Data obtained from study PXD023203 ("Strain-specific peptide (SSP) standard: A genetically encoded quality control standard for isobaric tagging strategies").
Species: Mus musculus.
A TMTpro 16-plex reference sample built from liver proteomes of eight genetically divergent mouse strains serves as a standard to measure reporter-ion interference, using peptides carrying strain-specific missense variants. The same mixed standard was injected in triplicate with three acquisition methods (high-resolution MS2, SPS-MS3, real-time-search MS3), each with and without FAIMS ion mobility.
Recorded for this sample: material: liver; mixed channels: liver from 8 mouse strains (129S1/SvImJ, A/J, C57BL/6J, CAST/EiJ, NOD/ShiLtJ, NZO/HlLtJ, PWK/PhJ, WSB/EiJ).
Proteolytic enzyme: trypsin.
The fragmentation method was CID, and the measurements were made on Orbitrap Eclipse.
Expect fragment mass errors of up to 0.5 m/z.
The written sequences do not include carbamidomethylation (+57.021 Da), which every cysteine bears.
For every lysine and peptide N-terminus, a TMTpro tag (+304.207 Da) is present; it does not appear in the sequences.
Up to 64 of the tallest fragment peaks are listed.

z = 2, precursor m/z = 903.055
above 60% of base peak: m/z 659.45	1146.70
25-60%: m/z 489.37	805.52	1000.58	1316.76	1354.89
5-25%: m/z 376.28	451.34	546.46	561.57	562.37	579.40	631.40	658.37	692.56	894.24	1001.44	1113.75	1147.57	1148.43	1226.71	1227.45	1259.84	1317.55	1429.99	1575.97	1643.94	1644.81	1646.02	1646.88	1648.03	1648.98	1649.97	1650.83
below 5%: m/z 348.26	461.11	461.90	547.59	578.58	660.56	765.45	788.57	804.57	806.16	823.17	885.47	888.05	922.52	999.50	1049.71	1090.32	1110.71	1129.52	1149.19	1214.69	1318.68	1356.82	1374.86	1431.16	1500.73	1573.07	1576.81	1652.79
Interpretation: AIGLPEDLIQK
Assignment confidence: firm
PTMs: only the fixed ones
Elemental formula: C70[13C]14H143N15[15N]4O23
Calculated mass: 1804.0955 Da
Intensity explained: 74%
Bonds covered: 10 of 10
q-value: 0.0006
Organism: Mus musculus
Order not fixed by the main ion series: none
Annotated peaks:
348.26  a1
376.28  b1
451.34  y1
489.37  b2
546.46  b3
547.59  b3 isotope
562.37  y2-NH3
579.40  y2
631.40  a4
659.45  b4
660.56  b4 isotope
692.56  y3
788.57  y4-NH3
805.52  y4
885.47  b6
894.24  precursor-H2O^2
1000.58  b7
1001.44  b7 isotope
1049.71  y6
1113.75  b8
1146.70  y7
1147.57  y7 isotope
1226.71  b9
1259.84  y8
1316.76  y9
1354.89  b10
1429.99  y10
1431.16  y10 isotope